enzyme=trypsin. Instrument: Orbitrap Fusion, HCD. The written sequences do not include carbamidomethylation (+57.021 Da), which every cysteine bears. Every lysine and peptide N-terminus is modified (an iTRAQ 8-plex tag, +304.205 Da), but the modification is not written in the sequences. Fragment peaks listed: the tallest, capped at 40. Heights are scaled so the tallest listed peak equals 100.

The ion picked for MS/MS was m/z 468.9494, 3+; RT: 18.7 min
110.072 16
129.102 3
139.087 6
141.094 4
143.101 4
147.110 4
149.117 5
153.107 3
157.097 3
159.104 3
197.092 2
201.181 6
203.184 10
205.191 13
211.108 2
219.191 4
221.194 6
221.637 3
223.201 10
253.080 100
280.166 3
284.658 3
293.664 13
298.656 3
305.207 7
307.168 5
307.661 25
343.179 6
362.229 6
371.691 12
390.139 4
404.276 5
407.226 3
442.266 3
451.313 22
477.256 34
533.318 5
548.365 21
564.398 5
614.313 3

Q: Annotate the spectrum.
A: {"477.256": "b2", "307.661": "b3(2+)", "451.313": "y1", "110.072": "imm. H", "371.691": "b5(2+)", "305.207": "cleaved tag", "343.179": "b4(2+)", "362.229": "b1", "564.398": "y2", "298.656": "b3-H2O(2+)", "614.313": "b3"}

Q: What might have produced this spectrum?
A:
* GDHAGVLK 99%